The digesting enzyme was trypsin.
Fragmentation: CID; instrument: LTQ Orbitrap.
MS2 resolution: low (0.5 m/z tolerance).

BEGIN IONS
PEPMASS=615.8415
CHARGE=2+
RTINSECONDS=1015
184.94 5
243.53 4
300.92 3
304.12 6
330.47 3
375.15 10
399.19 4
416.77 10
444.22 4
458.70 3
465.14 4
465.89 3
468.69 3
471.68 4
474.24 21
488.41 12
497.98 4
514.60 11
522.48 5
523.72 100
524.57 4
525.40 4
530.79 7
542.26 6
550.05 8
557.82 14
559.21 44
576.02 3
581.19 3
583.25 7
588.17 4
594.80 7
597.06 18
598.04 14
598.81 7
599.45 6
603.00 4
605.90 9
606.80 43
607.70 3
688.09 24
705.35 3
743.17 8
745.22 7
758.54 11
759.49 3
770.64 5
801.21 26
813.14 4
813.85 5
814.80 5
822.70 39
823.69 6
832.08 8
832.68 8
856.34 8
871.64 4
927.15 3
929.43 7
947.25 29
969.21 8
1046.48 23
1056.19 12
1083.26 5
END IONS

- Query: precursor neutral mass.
  In daltons, 1229.668, from (m/z − 1.00728) × 2.

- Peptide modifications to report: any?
  No reportable modification.

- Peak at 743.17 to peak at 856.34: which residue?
  With a residue mass of 113.08, leucine or isoleucine (L/I) matches the gap of 113.17.

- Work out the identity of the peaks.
  304.12	y2
375.15	y3
488.41	y4
745.22	y6
832.08	y7
416.77	y7++
947.25	y8
474.24	y8++
1046.48	y9
523.72	y9++
559.21	y10++
184.94	b2
399.19	b4
743.17	b7
856.34	b8
1056.19	b10
929.43	y8-H2O
514.60	y9-H2O++
597.06	b6-H2O
606.80	prec-H2O++

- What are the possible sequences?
  1) IAVDSEKLAER (0.99)

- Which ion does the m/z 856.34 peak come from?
  The peak at m/z 856.34 is assigned to b8, which represents the first 8 residues (IAVDSEKL), charge 1+.

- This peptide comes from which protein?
  Ferrous iron transport protein B (C8U37_10218, A0A2T5IQ14), residues 95 to 105.